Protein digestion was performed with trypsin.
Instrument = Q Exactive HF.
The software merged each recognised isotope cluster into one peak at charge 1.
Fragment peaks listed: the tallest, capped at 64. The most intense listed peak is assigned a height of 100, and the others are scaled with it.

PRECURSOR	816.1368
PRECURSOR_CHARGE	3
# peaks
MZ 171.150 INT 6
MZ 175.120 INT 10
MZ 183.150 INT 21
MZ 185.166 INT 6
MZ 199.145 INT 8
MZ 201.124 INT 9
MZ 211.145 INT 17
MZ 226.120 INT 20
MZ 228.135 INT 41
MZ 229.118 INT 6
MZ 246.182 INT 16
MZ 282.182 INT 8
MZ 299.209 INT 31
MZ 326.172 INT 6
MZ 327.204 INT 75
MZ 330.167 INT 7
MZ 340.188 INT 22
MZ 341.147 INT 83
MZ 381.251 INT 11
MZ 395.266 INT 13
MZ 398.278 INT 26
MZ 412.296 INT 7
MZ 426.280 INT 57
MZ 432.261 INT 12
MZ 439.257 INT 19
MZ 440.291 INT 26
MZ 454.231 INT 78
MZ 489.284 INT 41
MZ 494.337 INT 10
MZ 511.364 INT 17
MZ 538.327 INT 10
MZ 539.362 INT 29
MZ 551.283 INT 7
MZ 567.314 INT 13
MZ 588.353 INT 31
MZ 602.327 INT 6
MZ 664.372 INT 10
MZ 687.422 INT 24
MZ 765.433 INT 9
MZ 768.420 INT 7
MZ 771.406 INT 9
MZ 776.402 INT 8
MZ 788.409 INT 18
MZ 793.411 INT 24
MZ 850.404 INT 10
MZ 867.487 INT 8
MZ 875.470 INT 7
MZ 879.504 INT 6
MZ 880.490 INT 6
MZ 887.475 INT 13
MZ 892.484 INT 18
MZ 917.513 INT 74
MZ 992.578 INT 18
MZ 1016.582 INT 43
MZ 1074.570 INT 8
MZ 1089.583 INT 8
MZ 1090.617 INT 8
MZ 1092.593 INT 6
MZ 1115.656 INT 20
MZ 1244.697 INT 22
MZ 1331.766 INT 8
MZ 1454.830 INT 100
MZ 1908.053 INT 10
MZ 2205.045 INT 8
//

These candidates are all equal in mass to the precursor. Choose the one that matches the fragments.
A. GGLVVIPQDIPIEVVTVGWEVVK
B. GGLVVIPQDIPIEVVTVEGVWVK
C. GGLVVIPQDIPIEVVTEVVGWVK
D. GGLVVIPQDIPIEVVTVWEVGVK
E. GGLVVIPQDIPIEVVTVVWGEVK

It's C: GGLVVIPQDIPIEVVTEVVGWVK. The number of matched b and y ions is 13 for A, 15 for B, 17 for C, 13 for D and 13 for E.

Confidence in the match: secure, 99%
Peaks accounted for:
| m/z | ion |
|---|---|
| 171.150 | int VV-CO |
| 183.150 | int IP-CO |
| 199.145 | int VV |
| 201.124 | int VT |
| 211.145 | int IP |
| 226.120 | int PQ |
| 228.135 | b3 |
| 229.118 | int DI |
| 246.182 | y2 |
| 299.209 | a4 |
| 326.172 | int DIP |
| 327.204 | b4 |
| 330.167 | int VTE |
| 340.188 | int PIE |
| 341.147 | int PQD |
| 432.261 | y3 |
| 439.257 | int DIPI |
| 454.231 | int IPQD |
| 489.284 | y4 |
| 511.364 | a6 |
| 538.327 | int PIEVV |
| 539.362 | b6 |
| 551.283 | int PQDIP |
| 588.353 | y5 |
| 664.372 | int PQDIPI |
| 687.422 | y6 |
| 879.504 | b9 |
| 917.513 | y8 |
| 992.578 | b10 |
| 1016.582 | y9 |
| 1115.656 | y10 |
| 1244.697 | y11 |
| 1331.766 | b13 |
| 1454.830 | y13 |
| 1908.053 | y17 |